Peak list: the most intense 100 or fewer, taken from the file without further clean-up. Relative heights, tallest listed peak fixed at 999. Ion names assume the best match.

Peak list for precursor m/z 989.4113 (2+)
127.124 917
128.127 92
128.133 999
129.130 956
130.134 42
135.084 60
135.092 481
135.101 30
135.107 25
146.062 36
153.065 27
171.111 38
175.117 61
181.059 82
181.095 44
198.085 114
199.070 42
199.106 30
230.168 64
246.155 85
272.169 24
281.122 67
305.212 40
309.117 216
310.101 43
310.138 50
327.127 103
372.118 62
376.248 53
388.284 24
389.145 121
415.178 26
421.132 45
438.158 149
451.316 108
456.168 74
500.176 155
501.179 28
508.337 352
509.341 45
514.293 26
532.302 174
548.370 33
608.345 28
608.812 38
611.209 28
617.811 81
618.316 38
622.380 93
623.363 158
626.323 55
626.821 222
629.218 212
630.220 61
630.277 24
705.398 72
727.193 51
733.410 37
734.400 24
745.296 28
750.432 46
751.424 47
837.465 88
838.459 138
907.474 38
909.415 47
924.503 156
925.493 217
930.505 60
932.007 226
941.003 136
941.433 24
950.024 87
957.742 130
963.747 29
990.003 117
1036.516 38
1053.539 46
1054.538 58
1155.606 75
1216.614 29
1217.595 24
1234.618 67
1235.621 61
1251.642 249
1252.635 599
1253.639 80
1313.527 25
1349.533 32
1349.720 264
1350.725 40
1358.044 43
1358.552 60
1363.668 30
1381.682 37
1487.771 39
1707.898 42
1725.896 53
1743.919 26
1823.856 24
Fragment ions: y1 +K[TMTpro] = 451.32, y2 +G = 508.34, y3 +N = 622.38, y4 +Q = 750.43, y5 +S = 837.47, y6 +S = 924.50, y7 +E = 1053.54, y9 +PT = 1251.64, y9++ = 626.32, b5 = 727.19, y4-NH3 = 733.41, y6-NH3 = 907.47, y7-NH3 = 1036.52, y9-NH3 = 1234.62, y9-NH3++ = 617.81, y10-NH3 = 1363.67, b3-H3PO4 = 372.12, b4-H3PO4 = 500.18, b5-H3PO4 = 629.22, a1 = 146.06, internal PTES = 415.18, intact tag = 305.21, tag reporter = 127.12, tag reporter = 128.13, tag reporter = 128.13, tag reporter = 129.13, tag reporter = 130.13, b4-H3PO4 13C = 501.18, y2 13C = 509.34, y9-NH3++ 13C = 618.32, b5-H3PO4 13C = 630.22, y7 13C = 1054.54, y9-NH3 13C = 1235.62
Candidate peptides:
1. [Acetyl]-MES[Phospho]QEPTESSQNGK[TMTpro] 99%
Modified residues: acetylation on the N-terminus, phosphorylation on S3 and a TMTpro tag on K14 | Elemental formula: C70[13C]7H126N19[15N]2O35PS | Theoretical neutral mass: 1976.8359 Da | Share of listed intensity explained: 48% | Bonds covered: 8 of 13 | Protein's organism: Homo sapiens

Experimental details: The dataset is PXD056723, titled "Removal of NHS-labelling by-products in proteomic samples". Species in the dataset: Homo sapiens and Bos taurus. Tryptic digests labelled with TMTpro, quenched/treated with Tris, hydroxylamine or methylamine (or methanol, ammonium hydroxide for protein mix, 3 h); channels pooled and phosphopeptides enriched with magnetic Zr IMAC beads; LC-MS/MS on Orbitrap Ascend. Experimental condition: strain: Expi293; material: cell line tryptic peptides; treatment: pooled quench conditions; extract: phosphopeptide enriched (Zr IMAC); pooled channels: Tris, hydroxylamine, methylamine quench. The peptides result from digestion with trypsin. The spectra come from Orbitrap Ascend, and fragmentation was by HCD.